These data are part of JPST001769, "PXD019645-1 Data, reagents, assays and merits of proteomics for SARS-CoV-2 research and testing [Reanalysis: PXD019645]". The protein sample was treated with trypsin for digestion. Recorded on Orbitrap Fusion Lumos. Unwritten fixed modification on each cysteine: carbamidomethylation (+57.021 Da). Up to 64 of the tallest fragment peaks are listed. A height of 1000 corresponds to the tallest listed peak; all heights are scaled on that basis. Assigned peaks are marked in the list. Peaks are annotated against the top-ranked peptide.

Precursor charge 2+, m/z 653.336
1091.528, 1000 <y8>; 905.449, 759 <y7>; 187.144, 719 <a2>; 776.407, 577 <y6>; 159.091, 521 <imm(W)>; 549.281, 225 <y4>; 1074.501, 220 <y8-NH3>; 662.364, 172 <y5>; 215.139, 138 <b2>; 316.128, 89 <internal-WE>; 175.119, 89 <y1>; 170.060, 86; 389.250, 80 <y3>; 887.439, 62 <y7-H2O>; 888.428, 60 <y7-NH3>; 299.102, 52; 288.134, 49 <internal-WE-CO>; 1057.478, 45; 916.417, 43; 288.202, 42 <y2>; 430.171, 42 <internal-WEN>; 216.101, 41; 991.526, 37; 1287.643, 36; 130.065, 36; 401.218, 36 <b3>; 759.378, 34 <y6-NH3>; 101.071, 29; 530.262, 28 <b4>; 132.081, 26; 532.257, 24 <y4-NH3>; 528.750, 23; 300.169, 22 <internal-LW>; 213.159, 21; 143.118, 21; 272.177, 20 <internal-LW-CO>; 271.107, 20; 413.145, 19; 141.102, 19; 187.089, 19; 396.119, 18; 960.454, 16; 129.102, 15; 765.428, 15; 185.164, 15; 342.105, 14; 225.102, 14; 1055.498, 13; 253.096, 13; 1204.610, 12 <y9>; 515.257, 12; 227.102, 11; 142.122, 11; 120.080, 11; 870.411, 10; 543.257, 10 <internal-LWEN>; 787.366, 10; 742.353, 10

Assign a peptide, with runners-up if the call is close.
TLWENLCTIR (prob. 99%)

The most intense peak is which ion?
The annotation at m/z 1091.528 is y8, which stands for the last 8 residues (WENLCTIR), charge 1+.

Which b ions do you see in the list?
b2, b3 and b4.

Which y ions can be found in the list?
y1, y2, y3, y4, y5, y6, y7, y8 and y9.

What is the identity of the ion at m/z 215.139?
m/z 215.139 is labelled b2, which refers to the first 2 residues (TL), charge 1+.